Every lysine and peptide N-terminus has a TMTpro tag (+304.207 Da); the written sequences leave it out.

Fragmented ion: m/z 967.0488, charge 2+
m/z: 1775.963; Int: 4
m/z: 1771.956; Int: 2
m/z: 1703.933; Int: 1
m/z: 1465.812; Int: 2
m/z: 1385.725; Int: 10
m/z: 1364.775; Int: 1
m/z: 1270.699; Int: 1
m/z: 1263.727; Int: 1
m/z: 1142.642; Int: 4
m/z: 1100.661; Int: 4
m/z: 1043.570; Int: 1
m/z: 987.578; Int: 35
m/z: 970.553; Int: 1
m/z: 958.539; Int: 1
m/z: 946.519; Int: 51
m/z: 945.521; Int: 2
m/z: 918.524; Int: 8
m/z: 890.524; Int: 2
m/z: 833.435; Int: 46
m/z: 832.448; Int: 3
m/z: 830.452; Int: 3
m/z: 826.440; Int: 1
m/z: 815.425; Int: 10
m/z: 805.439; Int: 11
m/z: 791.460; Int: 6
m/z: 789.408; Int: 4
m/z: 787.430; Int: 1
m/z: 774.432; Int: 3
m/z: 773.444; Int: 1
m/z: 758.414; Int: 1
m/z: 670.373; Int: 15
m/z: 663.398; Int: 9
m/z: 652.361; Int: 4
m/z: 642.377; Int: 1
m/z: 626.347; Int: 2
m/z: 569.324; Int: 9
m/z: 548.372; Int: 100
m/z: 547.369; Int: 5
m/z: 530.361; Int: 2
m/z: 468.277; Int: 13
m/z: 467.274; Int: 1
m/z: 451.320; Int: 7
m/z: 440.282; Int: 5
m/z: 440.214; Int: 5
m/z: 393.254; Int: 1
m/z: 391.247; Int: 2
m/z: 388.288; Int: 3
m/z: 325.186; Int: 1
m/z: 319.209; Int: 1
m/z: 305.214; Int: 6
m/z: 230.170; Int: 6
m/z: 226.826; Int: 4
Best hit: YTTYIPVQDPK 99%
Mods: only the fixed ones
Chemical formula: C78[13C]14H143N15[15N]4O25
Theoretical neutral mass: 1932.0854 Da
Precursor mass error: -1.2 ppm
Bond coverage: 10 of 10
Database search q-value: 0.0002
Annotation:
305.21,tag ion
325.19,PVQ internal
440.21,PVQD internal
440.28,a1
451.32,y1
468.28,b1
530.36,y2-H2O
548.37,y2
569.32,b2
642.38,a3
652.36,b3-H2O
663.40,y3
670.37,b3
773.44,y4-H2O
774.43,y4-NH3
791.46,y4
805.44,a4
815.43,b4-H2O
833.44,b4
890.52,y5
918.52,a5
946.52,b5
958.54,parent-NH3(2+)
970.55,y6-NH3
987.58,y6
1043.57,b6
1100.66,y7
1142.64,b7
1263.73,y8
1270.70,b8
1364.78,y9
1385.73,b9
1465.81,y10

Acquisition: Proteolytic enzyme: trypsin. Measured on Orbitrap Fusion Lumos.